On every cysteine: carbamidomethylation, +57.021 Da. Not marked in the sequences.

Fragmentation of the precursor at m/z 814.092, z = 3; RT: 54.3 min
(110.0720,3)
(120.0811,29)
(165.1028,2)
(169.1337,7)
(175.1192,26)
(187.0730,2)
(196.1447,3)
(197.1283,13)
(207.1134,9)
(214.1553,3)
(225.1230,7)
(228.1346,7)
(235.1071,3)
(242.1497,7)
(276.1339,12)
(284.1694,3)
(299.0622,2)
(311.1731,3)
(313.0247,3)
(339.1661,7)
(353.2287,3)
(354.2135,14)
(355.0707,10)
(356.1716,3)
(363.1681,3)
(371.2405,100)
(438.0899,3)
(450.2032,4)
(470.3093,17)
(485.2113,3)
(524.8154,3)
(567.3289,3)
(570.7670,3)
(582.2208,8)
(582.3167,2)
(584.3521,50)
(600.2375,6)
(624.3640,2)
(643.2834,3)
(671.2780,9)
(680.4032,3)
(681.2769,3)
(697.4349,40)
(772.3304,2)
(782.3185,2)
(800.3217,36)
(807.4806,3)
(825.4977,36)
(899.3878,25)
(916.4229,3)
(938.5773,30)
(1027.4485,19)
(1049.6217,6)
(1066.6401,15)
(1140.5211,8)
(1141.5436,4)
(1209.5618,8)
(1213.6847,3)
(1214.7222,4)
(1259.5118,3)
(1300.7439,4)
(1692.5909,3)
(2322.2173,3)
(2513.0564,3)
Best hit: AFHEDAEVQLSFQLQINVPVR
Certainty: very high
Competing matches: none close
PTMs: none | Elemental formula: C110H170N30O33 | Calculated mass: 2439.2547 Da | Explained intensity: 88% | Stretches of unproven order: A1-H3, S11-F12, P19-V20
Peak assignments: 110.07 Imm-H; 120.08 Imm-F; 169.13 internal-VP-CO; 175.12 y1; 187.07 internal-DA; 197.13 internal-VP; 207.11 internal-SF-CO; 214.16 internal-QL-CO; 228.13 internal-VQ; 235.11 internal-SF; 242.15 internal-QL; 276.13 internal-FQ; 284.17 y5-NH3²⁺; 311.17 internal-NVP; 353.23 y3-H2O; 354.21 y3-NH3; 356.17 b3; 363.17 internal-SFQ; 371.24 y3; 450.20 b8²⁺; 470.31 y4; 485.21 b4; 567.33 y5-NH3; 570.77 b10²⁺; 584.35 y5; 600.24 b5; 643.28 a6; 671.28 b6; 680.40 y6-NH3; 697.43 y6; 772.33 a7; 782.32 b7-H2O; 800.32 b7; 825.50 y7; 899.39 b8; 938.58 y8; 1027.45 b9; 1049.62 y9-NH3; 1066.64 y9; 1140.52 b10; 1209.56 b11-H2O; 1300.74 y11

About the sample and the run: Species sampled: Homo sapiens. Protease used: trypsin. The fragmentation method was HCD.